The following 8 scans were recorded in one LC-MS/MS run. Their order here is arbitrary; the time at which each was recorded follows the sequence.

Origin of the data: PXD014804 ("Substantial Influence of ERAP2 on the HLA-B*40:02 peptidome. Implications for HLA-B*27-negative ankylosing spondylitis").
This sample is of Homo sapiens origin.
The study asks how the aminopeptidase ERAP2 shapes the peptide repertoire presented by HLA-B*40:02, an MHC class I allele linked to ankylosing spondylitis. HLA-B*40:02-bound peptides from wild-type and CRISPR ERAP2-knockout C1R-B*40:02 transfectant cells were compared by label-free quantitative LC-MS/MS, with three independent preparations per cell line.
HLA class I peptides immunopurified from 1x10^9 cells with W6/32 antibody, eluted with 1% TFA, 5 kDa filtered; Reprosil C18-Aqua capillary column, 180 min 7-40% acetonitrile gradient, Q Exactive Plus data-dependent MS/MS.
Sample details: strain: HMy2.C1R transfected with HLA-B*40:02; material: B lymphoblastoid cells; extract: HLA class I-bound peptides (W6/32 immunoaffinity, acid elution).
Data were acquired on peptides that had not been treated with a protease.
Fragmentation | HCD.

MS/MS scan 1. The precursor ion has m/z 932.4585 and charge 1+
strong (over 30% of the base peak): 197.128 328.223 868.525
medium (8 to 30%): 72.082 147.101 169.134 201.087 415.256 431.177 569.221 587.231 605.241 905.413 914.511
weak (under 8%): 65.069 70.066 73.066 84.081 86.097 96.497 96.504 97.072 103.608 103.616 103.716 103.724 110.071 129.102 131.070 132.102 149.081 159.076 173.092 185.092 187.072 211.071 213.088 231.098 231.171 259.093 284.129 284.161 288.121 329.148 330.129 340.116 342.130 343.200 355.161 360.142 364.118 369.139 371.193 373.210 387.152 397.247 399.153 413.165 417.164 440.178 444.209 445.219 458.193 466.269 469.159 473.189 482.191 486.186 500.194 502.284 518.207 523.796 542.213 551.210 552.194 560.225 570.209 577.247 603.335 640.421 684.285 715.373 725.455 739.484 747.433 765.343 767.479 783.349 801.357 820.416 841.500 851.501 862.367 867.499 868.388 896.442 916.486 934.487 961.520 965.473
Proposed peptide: AEETSSPVI (0.99)
Annotated peaks:
70.066  imm. P
72.082  imm. V
86.097  imm. L/I
132.102  y1
173.092  a2
201.087  b2
231.171  y2
284.161  internal SPV
328.223  y3
330.129  b3
342.130  internal EET-H2O
360.142  internal EET
371.193  internal SSPV
397.247  y4-H2O
413.165  b4-H2O
415.256  y4
431.177  b4
500.194  b5-H2O
502.284  y5
518.207  b5
577.247  a6
587.231  b6-H2O
603.335  y6
605.241  b6
684.285  b7-H2O
783.349  b8-H2O
801.357  b8
Eluted at 48.6 min

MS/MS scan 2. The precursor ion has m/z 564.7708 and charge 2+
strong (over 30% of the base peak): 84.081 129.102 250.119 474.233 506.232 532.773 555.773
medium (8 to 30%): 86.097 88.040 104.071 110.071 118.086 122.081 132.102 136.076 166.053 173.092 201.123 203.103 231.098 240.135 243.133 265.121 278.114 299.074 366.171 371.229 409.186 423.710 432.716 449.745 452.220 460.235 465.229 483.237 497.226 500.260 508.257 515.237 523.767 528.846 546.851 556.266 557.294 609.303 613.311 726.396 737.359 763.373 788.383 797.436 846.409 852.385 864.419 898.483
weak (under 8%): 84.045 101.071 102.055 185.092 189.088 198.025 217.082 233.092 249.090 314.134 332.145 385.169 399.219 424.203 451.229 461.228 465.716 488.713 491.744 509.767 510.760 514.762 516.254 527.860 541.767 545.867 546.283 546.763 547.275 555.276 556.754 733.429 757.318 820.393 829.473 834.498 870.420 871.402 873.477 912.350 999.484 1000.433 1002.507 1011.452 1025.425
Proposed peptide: KERGYETM(ox)V (0.99)
Annotated peaks:
84.045  imm. E-H2O
84.081  imm. K-NH3
102.055  imm. E
118.086  y1
136.076  imm. Y
201.123  y2-CH4SO
240.135  b2-H2O
265.121  y2
366.171  y3
423.710  b7-H2O^2
424.203  b7-NH3^2
432.716  b7^2
497.226  b8-H2O^2
506.232  b8^2
532.773  precursor-CH4SO^2
555.773  precursor-H2O^2
556.266  precursor-NH3^2
763.373  b6
846.409  b7-H2O
864.419  b7
871.402  y7
1000.433  y8
1011.452  b8
Eluted at 27.5 min

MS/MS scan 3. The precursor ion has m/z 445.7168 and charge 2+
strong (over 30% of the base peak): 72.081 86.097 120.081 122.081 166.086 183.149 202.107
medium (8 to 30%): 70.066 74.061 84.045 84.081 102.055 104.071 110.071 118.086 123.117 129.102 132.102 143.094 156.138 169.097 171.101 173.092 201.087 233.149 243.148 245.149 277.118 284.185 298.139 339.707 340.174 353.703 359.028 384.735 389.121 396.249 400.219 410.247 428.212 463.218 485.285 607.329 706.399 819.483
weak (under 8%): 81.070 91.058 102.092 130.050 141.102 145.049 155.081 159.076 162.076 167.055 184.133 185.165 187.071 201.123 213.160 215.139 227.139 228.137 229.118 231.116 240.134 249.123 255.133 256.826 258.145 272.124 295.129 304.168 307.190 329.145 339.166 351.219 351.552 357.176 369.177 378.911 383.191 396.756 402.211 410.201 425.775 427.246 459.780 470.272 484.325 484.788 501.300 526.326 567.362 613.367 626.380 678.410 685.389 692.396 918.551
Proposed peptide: AEAGVPAEF (0.99)
Annotated peaks:
70.066  imm. P
72.081  imm. V
84.045  imm. E-H2O
102.055  imm. E
120.081  imm. F
166.086  y1
173.092  a2
201.087  b2
272.124  b3
277.118  y2-H2O
295.129  y2
298.139  internal PAE
329.145  b4
357.176  internal EAGV
400.219  a5
410.201  b5-H2O
428.212  b5
463.218  y4
Eluted at 64.9 min

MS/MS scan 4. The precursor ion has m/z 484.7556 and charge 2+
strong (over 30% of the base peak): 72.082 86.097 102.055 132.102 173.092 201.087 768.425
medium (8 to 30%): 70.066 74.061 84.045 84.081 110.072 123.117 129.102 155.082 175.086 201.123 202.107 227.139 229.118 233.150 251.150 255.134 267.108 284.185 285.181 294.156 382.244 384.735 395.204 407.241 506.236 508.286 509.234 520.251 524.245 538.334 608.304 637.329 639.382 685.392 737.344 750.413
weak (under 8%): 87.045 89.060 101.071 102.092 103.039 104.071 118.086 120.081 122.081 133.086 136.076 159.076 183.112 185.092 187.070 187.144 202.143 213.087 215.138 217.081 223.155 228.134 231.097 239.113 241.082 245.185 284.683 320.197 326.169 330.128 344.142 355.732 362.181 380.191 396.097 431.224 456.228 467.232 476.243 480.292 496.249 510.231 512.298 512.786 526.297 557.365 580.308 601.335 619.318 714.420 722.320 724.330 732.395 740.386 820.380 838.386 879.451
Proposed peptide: AEETGVHII (0.99)
Annotated peaks:
72.082  imm. V
74.061  imm. T
84.045  imm. E-H2O
86.097  imm. L/I
102.055  imm. E
110.072  imm. H
132.102  y1
159.076  internal TG
173.092  a2
201.087  b2
213.087  internal ET-H2O
223.155  internal HI-CO
231.097  internal ET
245.185  y2
251.150  internal HI
294.156  internal GVH
320.197  y6^2
330.128  b3
382.244  y3
395.204  internal TGVH
407.241  internal GVHI
476.243  precursor-NH3^2
538.334  y5
639.382  y6
724.330  b7
750.413  y7-H2O
768.425  y7
879.451  y8-H2O
Eluted at 54.6 min

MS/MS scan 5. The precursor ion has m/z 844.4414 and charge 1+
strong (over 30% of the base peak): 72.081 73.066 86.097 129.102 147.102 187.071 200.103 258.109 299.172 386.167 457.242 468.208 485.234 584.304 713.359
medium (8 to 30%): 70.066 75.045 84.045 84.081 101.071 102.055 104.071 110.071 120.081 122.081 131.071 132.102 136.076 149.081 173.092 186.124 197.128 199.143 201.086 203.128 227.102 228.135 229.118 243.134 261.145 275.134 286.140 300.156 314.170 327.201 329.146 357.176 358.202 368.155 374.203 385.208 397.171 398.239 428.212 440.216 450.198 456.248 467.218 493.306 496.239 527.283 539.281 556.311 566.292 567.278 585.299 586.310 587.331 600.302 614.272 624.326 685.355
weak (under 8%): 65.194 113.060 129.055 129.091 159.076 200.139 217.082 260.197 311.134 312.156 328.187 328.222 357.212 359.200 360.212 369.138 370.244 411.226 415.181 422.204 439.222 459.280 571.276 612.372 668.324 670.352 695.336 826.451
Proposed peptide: GEAQVVEL (0.99)
Annotated peaks:
72.081  imm. V
84.045  imm. E-H2O
86.097  imm. L/I
101.071  imm. Q
102.055  imm. E
132.102  y1
159.076  a2
187.071  b2
243.134  y2-H2O
258.109  b3
261.145  y2
299.172  internal AQV
311.134  internal EAQ-H2O
327.201  internal QVV
328.187  internal VVE
329.146  internal EAQ
360.212  y3
368.155  b4-H2O
369.138  b4-NH3
386.167  b4
398.239  internal AQVV
428.212  internal EAQV
456.248  internal QVVE
457.242  a5
459.280  y4
468.208  b5-NH3
485.234  b5
556.311  a6
566.292  b6-H2O
567.278  b6-NH3
584.304  b6
695.336  b7-H2O
Eluted at 63.5 min

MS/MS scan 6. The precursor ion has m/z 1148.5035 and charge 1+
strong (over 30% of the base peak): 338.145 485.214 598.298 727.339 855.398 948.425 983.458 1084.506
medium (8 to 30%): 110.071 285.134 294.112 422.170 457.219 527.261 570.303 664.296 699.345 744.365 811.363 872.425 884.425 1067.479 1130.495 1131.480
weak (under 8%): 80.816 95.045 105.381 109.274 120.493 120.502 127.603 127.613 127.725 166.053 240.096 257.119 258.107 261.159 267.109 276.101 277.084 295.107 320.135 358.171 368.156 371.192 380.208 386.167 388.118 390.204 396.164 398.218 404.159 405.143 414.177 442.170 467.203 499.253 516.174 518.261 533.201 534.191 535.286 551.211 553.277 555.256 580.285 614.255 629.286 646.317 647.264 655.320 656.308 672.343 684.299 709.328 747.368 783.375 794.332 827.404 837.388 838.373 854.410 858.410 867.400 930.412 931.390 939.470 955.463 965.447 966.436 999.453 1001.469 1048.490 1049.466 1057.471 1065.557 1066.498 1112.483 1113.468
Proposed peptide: AEHFLEQQM(ox) (0.99)
Annotated peaks:
110.071  imm. H
166.053  y1
240.096  internal EQ-H2O
258.107  internal EQ
261.159  internal FL
267.109  internal EH
276.101  y2-H2O
285.134  internal HF
294.112  y2
338.145  b3
358.171  y3-CH4SO
368.156  internal EQQ-H2O
371.192  internal LEQ
386.167  internal EQQ
390.204  internal FLE
396.164  internal EHF-H2O
398.218  internal HFL
404.159  y3-H2O
414.177  internal EHF
422.170  y3
457.219  a4
467.203  b4-H2O
485.214  b4
499.253  internal LEQQ
518.261  internal FLEQ
527.261  internal EHFL
533.201  y4-H2O
534.191  y4-NH3
551.211  y4
570.303  a5
580.285  b5-H2O
598.298  b5
647.264  y5-NH3
664.296  y5
699.345  a6
709.328  b6-H2O
727.339  b6
747.368  y6-CH4SO
794.332  y6-NH3
811.363  y6
827.404  a7
837.388  b7-H2O
838.373  b7-NH3
855.398  b7
884.425  y7-CH4SO
930.412  y7-H2O
931.390  y7-NH3
948.425  y7
955.463  a8
965.447  b8-H2O
966.436  b8-NH3
983.458  b8
1084.506  precursor-CH4SO
1130.495  precursor-H2O
1131.480  precursor-NH3
Eluted at 43.2 min

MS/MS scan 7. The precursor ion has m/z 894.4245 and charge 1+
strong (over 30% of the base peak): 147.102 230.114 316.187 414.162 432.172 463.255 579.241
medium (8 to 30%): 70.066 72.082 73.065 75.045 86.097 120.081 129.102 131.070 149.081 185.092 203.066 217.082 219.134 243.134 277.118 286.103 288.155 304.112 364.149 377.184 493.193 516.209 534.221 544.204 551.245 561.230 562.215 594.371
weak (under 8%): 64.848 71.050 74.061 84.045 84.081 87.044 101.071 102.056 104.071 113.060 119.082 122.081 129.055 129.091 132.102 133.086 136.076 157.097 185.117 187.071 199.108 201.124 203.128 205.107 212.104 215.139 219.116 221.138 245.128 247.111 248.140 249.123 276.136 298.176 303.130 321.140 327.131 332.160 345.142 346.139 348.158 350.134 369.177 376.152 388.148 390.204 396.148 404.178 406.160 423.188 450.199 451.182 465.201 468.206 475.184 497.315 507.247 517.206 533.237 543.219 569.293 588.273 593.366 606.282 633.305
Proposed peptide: SDTQFPSL (0.99)
Annotated peaks:
70.066  imm. P
74.061  imm. T
84.045  imm. Q-NH3
86.097  imm. L/I
101.071  imm. Q
120.081  imm. F
132.102  y1
201.124  y2-H2O
203.066  b2
219.134  y2
298.176  y3-H2O
304.112  b3
316.187  y3
327.131  internal DTQ-H2O
332.160  internal FPS
345.142  internal DTQ
377.184  internal TQF
404.178  a4
414.162  b4-H2O
432.172  b4
463.255  y4
551.245  a5
561.230  b5-H2O
562.215  b5-NH3
579.241  b5
Eluted at 75.7 min

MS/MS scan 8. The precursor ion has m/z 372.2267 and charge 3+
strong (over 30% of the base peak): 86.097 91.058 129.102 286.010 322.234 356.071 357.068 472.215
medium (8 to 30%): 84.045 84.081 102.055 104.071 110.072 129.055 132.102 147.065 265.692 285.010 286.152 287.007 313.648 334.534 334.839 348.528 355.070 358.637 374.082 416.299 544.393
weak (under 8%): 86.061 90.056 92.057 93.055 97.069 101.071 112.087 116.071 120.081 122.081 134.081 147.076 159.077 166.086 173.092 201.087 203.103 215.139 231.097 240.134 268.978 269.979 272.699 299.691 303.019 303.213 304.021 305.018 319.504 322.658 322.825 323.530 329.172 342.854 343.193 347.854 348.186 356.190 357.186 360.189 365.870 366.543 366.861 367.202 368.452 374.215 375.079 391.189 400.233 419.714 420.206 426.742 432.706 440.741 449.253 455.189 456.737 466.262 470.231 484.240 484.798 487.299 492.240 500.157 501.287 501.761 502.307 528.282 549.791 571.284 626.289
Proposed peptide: READVKKRI (0.99)
Annotated peaks:
84.045  imm. E-H2O
84.081  imm. K-NH3
86.097  imm. L/I
102.055  imm. E
112.087  imm. R-NH3
132.102  y1
272.699  y4^2
286.152  b2
322.234  y5^2
357.186  b3
416.299  y3
455.189  b4-NH3
472.215  b4
544.393  y4
571.284  b5
Eluted at 14.9 min